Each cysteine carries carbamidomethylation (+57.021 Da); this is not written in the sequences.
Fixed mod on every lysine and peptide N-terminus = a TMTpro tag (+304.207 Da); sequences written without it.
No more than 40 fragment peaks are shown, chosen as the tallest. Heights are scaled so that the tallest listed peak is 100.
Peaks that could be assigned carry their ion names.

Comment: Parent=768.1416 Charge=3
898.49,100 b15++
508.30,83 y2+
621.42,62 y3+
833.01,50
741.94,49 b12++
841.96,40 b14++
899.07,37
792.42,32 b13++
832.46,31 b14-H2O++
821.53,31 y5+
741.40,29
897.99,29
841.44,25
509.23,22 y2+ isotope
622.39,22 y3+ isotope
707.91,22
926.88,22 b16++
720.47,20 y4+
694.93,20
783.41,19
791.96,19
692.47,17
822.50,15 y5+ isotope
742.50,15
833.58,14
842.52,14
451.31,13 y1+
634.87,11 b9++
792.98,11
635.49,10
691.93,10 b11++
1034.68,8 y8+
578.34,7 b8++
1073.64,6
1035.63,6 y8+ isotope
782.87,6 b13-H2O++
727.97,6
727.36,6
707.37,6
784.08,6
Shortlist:
1. RPVAEANLLGGVTVLGK (99%)
Molecular formula: C91[13C]14H182N24[15N]4O28
Calculated monoisotopic mass: 2301.4029 Da
Precursor error: +0.0 ppm
Intensity explained: 62%
Cleavages seen: 8 of 16
Protein: Putative secreted protein (KY5_1774c, A0A291Q5B0)
Observed mass: 2301.403 Da
Stretches of unproven order: R1-L8

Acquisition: Sample species: Streptomyces formicae. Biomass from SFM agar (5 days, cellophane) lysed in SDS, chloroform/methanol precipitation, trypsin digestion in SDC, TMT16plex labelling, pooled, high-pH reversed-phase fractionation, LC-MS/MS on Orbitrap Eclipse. Protein digestion was performed with trypsin. MS/MS on Orbitrap Eclipse, fragmentation by CID. Expect fragment mass errors of up to 0.5 m/z.